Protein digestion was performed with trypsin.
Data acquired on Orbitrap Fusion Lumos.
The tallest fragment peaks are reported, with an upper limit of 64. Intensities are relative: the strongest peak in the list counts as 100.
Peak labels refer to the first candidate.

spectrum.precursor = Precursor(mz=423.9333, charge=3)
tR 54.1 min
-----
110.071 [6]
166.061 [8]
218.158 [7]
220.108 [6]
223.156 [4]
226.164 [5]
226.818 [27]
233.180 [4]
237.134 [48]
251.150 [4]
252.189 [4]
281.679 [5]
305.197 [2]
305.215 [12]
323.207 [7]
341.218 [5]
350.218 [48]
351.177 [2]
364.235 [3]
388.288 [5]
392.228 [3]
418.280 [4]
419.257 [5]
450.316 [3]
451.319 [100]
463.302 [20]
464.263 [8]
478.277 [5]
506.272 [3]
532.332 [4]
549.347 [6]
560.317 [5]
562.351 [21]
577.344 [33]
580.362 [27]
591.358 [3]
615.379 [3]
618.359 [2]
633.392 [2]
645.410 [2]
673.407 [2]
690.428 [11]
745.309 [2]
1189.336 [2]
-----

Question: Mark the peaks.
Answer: y1 +K[TMTpro] = 451.319; y1^2+ = 226.164; y2 +E = 580.362; b2 +VH = 237.134; b3 +I = 350.218; b4 +I = 463.302; b5 +N = 577.344; b6 +L = 690.428; y2-H2O = 562.351; y2-H2O^2+ = 281.679; b5-NH3 = 560.317; b6-NH3 = 673.407; a5 = 549.347; int HI-CO = 223.156; int HI = 251.150; int IIN = 341.218; int HII = 364.235; int HIIN = 478.277; Imm-H = 110.071; cleaved tag = 305.215

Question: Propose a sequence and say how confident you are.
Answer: VHIINLEK[TMTpro]
Match confidence: 0.99

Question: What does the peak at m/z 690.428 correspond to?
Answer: The peak at m/z 690.428 is assigned to b6, which represents the first 6 residues (VHIINL), charge 1+.

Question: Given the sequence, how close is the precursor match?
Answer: The calculated m/z comes out at 423.9332, for an error of +0.3 ppm.

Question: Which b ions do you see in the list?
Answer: b2, b3, b4, b5 and b6.

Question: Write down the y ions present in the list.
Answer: y1 and y2.